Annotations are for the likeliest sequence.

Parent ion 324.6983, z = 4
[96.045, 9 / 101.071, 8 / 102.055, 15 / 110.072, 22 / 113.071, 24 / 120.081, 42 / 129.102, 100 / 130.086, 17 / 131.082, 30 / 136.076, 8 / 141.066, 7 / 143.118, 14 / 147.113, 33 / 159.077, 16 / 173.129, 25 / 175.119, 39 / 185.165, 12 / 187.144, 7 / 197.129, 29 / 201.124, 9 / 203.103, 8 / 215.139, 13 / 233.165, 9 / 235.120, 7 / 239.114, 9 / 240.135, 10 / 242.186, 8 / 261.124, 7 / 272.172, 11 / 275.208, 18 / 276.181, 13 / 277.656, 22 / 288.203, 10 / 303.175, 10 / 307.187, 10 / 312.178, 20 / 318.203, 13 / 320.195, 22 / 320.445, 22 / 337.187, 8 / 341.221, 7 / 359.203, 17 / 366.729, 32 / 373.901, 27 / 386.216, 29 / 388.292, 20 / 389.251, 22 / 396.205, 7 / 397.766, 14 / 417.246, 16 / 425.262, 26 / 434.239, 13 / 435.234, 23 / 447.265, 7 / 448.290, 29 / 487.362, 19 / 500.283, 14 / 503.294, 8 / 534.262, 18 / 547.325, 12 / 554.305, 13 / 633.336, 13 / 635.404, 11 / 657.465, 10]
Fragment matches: 129.102: y1-H2O, 147.113: y1, 131.082: a2, 448.290: y8²⁺, 389.251: y7-NH3²⁺, 320.445: prec-H2O⁴⁺ iso1, 320.195: prec-H2O⁴⁺, 110.072: imm(H), 388.292: y3, 487.362: y4, 275.208: y2, 130.086: y1-NH3, 159.077: b2, 102.055: imm(E), 397.766: y7²⁺, 657.465: y6, 396.205: b8-H2O²⁺, 141.066: b2-H2O
Assignment: GTEITHAVVIKK (prob. 0.99)
PTMs: none | Calculated monoisotopic mass: 1294.7609 Da | Precursor mass error: +2.5 ppm | Explained intensity: 38% | Bond coverage: 8 of 11

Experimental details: This one is from Homo sapiens. Conditions of this sample: material: glioblastoma cell line cells. How were the ions fragmented? By HCD.